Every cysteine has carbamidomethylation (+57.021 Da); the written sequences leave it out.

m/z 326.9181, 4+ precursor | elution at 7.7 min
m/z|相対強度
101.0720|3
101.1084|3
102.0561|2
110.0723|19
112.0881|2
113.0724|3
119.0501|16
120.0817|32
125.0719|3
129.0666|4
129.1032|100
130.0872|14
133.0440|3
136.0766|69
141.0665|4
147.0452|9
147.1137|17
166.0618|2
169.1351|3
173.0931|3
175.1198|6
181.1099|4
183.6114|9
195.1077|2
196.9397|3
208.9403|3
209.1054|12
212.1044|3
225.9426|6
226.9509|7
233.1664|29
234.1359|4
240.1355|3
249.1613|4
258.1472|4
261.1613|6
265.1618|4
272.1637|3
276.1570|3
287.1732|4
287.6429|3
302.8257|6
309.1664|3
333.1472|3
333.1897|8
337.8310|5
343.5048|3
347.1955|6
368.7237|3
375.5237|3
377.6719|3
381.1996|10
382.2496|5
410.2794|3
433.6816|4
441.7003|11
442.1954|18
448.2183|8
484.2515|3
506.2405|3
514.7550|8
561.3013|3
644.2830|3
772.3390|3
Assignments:
- y1 +K, 147.1137
- y2 +Q[+0.9840], 276.1570
- y3 +A, 347.1955
- y4 +H, 484.2515
- y5 +C, 644.2830
- y6 +Q, 772.3390
- y8^2 +KQ, 514.7550
- y8^3, 343.5048
- y9^3 +L, 381.1996
- y1-H2O, 129.1032
- y1-NH3, 130.0872
- y2-H2O, 258.1472
- y7-NH3^2, 442.1954
- b8-H2O^2, 506.2405
- a2, 249.1613
- imm Q, 101.0720
- imm K, 101.1084
- imm H, 110.0723
- imm C(cam), 133.0440
- imm Y, 136.0766
Candidate sequences: {"YLKQQCHAQ[+0.9840]K": "very high"}
Modified residues: deamidation on Q9
Molecular formula: C56H89N17O17S
Theoretical neutral mass: 1303.6343 Da
Bond coverage: 8 of 9
Observed mass: 1303.643 Da
Order taken from the database: K3-Q4

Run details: This sample is of Homo sapiens origin. The sample: method: Q Exactive, LC-MS/MS. The digest was prepared with trypsin. Fragmentation method: HCD.